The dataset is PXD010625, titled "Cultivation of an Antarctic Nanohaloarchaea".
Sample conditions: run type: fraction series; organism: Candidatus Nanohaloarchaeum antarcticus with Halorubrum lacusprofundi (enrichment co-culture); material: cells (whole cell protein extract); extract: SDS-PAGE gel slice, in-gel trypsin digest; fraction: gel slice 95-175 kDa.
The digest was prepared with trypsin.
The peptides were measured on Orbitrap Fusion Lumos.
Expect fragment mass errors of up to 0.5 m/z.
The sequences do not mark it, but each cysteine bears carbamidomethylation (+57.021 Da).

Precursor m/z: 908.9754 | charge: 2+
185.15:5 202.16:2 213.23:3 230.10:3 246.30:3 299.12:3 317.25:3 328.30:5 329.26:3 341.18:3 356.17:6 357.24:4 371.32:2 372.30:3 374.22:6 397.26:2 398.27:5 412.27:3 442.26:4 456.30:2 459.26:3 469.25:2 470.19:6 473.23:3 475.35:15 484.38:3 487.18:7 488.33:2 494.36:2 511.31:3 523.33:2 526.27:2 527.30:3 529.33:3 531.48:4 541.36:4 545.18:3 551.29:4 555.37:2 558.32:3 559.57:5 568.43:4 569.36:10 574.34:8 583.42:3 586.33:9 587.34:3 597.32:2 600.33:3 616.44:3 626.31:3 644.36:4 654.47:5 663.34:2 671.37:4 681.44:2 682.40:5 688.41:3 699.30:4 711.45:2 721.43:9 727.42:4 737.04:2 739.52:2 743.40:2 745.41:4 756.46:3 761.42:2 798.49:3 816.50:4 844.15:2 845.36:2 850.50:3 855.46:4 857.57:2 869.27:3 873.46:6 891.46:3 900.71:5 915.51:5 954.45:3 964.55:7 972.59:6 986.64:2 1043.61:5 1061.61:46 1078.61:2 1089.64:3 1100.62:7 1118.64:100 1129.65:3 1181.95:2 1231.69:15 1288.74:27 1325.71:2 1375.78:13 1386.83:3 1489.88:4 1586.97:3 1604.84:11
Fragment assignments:
1118.64: y11
1061.61: y10
1288.74: y13
1231.69: y12
475.35: y4
1375.78: y14
1604.84: y16
569.36: b6-NH3
721.43: y6
586.33: b6
574.34: y5
1100.62: y11-H2O
964.55: y9
374.22: y3
682.40: b7-NH3
185.15: a2
1043.61: y10-H2O
328.30: b3
442.26: b4
1489.88: y15
745.41: y15++
671.37: a7
213.23: b2
850.50: y7
756.46: b8
529.33: b5
558.32: a6
587.34: b6 isotope
511.31: b5-H2O
246.30: y2
688.41: y14++
681.44: b7-H2O
739.52: b8-NH3
1078.61: b12-H2O
1325.71: b14-NH3
Peptide candidates:
- IVDNSGIGPGGEFVTQVK | 0.99
Precursor mass error: -0.2 ppm
Bonds covered: 14 of 17
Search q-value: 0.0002
Precursor neutral mass: 1815.936 Da
Order not shown by the fragments: I1-V2, V17-K18